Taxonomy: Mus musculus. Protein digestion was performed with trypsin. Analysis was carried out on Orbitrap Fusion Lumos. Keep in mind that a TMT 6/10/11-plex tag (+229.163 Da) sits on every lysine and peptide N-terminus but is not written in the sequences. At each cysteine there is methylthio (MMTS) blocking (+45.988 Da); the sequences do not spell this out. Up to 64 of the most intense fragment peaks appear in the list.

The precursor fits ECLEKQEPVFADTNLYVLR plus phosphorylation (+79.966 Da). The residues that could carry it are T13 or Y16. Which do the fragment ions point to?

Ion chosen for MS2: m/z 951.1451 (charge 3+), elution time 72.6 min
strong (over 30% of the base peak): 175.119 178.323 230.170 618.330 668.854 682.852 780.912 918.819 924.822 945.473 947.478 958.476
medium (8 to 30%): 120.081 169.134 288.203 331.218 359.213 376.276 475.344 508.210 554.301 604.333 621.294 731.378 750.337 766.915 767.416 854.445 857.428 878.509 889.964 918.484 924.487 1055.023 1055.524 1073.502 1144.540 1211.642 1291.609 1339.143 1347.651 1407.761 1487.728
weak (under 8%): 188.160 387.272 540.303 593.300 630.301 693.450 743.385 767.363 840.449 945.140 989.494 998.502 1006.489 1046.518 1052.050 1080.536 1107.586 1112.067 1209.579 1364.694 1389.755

The position is Y16, as in ECLEKQEPVFADTNLY(ph)VLR. When tested against y5 at 743.385, y6 at 857.428 and b14^2 at 1055.023, the placement at Y16 holds and the placement at T13 does not.

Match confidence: near certain
Identified fragments: immonium F (120.08), y1 (175.12), whole tag (230.17), y2 (288.20), a1 (331.22), b1 (359.21), y3 (387.27), b2 (508.21), b5^2 (554.30), a3 (593.30), b6^2 (618.33), b3 (621.29), y4 (630.30), b7^2 (682.85), b8^2 (731.38), y5 (743.39), b4 (750.34), b9^2 (780.91), b10^2 (854.45), y6 (857.43), b11^2 (889.96), parent-H3PO4^3 (918.48), parent-H2O^3 (945.14), parent-NH3^3 (945.47), b12^2 (947.48), y7 (958.48), b13-NH3^2 (989.49), b14-NH3^2 (1046.52), b14^2 (1055.02), b14^2 M+1 (1055.52), y8 (1073.50), b5 (1107.59), y9 (1144.54), y10 (1291.61), b7 (1364.69), y12 (1487.73)